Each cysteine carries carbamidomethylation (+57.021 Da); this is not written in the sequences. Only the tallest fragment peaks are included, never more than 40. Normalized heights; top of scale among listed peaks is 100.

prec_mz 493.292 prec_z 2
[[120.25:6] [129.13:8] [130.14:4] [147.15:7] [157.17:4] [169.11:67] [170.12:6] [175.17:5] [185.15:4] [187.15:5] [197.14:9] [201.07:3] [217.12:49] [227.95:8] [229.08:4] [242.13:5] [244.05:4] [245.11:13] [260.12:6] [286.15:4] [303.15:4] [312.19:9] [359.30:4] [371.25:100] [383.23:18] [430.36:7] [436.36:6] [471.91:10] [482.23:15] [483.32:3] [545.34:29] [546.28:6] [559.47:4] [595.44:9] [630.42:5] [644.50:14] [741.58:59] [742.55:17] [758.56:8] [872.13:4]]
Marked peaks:
m/z 147.15: y(1)
m/z 260.12: y(2)
m/z 359.30: y(3)
m/z 430.36: y(4)
m/z 545.34: y(5)
m/z 644.50: y(6)
m/z 741.58: y(7)
m/z 371.25: y(7)^2
m/z 245.11: b(2)
m/z 129.13: y(1)-H2O
m/z 242.13: y(2)-H2O
m/z 217.12: a(2)
m/z 546.28: y(5) isotope
m/z 742.55: y(7) isotope
Sequences that fit: {"LMPVDAVLK": "99%"}
PTMs: none; Molecular formula: C45H80N10O12S; Monoisotopic mass: 984.5678 Da; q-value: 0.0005; Protein's organism: Methylorubrum extorquens; Order not shown by the fragments: L1-M2

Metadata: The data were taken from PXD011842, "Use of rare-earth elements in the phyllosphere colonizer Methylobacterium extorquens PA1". The sample under study is from Methylorubrum extorquens PA1. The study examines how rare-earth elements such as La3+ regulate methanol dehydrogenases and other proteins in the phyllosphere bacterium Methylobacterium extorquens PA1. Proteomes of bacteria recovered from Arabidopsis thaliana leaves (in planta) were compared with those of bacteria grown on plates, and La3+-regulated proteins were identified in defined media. The proteins had been digested by trypsin. Fragmentation was carried out by HCD, with Orbitrap Fusion as the instrument. Expect fragment mass errors of up to 0.5 m/z.